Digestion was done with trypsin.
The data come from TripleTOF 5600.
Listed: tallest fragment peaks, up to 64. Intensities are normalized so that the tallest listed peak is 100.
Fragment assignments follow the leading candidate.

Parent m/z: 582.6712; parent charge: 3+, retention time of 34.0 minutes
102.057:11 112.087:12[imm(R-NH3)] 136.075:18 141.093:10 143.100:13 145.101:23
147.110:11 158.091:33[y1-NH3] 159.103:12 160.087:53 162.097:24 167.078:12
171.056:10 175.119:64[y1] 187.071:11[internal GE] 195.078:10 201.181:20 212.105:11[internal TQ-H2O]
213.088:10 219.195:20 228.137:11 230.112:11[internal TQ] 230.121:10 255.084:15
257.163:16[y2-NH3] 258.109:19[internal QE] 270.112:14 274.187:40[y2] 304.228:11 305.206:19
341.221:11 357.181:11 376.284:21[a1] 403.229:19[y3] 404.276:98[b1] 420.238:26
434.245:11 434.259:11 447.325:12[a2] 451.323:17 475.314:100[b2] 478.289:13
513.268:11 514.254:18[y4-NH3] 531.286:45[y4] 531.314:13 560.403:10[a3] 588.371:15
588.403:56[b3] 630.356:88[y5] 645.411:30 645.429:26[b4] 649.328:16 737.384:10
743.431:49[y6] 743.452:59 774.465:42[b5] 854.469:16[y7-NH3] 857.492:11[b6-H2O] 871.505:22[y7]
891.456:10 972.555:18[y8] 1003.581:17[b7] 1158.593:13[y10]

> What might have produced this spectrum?
1. (+304.21)-VALGETQLVQEVR | 0.99

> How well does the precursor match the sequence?
Taking 582.6736 as the calculated m/z, the error equals -4.1 ppm.